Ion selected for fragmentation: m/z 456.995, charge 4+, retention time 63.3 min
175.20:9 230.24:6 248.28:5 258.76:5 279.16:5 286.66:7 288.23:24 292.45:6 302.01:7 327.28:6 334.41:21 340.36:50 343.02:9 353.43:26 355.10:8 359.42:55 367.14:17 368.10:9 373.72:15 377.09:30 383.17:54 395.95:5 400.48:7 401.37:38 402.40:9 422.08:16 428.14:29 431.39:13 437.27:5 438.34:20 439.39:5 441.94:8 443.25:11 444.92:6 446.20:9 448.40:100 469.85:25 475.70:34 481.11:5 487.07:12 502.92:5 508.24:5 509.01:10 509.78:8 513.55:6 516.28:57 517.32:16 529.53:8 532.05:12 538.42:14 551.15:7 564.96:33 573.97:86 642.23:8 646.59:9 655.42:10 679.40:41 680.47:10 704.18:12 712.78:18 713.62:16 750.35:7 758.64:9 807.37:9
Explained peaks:
- 175.20: y1+ +R
- 288.23: y2+ +L
- 401.37: y3+ +L
- 516.28: y4+ +D
- 258.76: y4++
- 679.40: y5+ +Y
- 750.35: y6+ +A
- 807.37: y7+ +G
- 487.07: y13+++
- 367.14: b1+ +[TMT6plex]-H
- 327.28: b4++ +TGQ
- 538.42: b8++
- 359.42: b8+++
- 573.97: b9++ +A
- 655.42: b10++ +Y
- 712.78: b11++ +D
- 475.70: b11+++
- 564.96: b9-H2O++
- 646.59: b10-H2O++
- 340.36: b7+++ or y5++
- 383.17: b9+++ or y3-H2O+
- 402.40: y3+ isotope
- 517.32: y4+ isotope
- 680.47: y5+ isotope
Sequence: [TMT6plex]-HTGQLHDGAYDLLR, probability 99%
Modifications: a TMT 6/10/11-plex tag on the N-terminus; Formula: C77[13C]4H126N23[15N]O24; Bonds covered: 9 of 13; Measured neutral mass: 1823.951 Da

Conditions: The sample was sourced from Paratrimastix pyriformis. Experimental condition: material: cells; tmt channels: differential centrifugation subcellular fractions (LOPIT). Proteins were digested with trypsin. Instrument and fragmentation method: Orbitrap Fusion, CID. The fragment scans are low resolution (about ±0.5 m/z).